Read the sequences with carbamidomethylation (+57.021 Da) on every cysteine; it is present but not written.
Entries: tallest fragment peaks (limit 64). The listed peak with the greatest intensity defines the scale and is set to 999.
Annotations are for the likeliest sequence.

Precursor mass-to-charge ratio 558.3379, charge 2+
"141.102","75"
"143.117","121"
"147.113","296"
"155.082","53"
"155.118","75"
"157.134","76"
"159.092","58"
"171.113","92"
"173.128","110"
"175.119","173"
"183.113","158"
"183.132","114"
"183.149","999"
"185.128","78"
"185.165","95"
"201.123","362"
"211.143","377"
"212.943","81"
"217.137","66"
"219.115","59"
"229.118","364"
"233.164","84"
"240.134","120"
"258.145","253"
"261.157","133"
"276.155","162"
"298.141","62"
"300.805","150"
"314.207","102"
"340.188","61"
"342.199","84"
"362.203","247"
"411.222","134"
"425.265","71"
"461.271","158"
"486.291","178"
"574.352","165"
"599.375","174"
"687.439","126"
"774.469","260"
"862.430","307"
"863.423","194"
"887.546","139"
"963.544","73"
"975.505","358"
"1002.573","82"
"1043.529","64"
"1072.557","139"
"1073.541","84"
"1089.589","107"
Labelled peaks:
- 147.113: y1
- 261.157: y2
- 362.203: y3
- 461.271: y4
- 574.352: y5
- 687.439: y6
- 774.469: y7
- 887.546: y8
- 1002.573: y9
- 229.118: b2
- 342.199: b3
- 411.222: b4-H2O
- 201.123: a2
- 314.207: a3
Putative IDs: {"LDLSILVTNK": "99%"}
Elemental formula: C50H90N12O16
Error: +1.3 ppm
Share of listed intensity explained: 33%
Cleavages seen: 9 of 9
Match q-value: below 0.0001
Source protein: Desmoglein 2 (Dsg2, A0A8I6AG90)
Species: Rattus norvegicus
Order not shown by the fragments: none

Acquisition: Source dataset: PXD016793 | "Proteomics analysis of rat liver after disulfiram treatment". Derived from Rattus norvegicus. Sample details: strain: Sprague-Dawley; material: liver; treatment: none (standard diet alone); dose: 0 mg/kg body weight; medium: standard diet; time: 12 weeks. Digestion of the proteins employed trypsin. The instrument in this experiment was Q Exactive; ions were fragmented by HCD.